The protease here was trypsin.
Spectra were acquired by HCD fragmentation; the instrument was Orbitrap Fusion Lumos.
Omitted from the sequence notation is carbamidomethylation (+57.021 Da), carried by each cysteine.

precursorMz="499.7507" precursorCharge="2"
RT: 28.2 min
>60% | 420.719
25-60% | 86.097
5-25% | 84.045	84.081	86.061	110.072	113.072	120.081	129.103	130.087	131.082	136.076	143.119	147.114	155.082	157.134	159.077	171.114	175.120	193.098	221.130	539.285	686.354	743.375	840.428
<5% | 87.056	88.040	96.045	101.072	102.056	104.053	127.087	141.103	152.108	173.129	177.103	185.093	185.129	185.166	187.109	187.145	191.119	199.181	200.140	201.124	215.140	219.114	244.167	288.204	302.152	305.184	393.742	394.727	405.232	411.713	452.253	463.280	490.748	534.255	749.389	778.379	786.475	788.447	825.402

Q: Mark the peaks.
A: imm. K-NH3 84.081; imm. F 120.081; int. PG-CO 127.087; y1-H2O 129.103; y1-NH3 130.087; a2 131.082; y1 147.114; int. PG 155.082; b2 159.077; int. PGF 302.152; y3 305.184; y8-H2O 2+ 411.713; y8 2+ 420.719; y4 452.253; precursor-H2O 2+ 490.748; y5 539.285; y6 686.354; y7 743.375; y8 840.428

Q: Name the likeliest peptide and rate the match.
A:
1. GTPGFSFGTK 0.99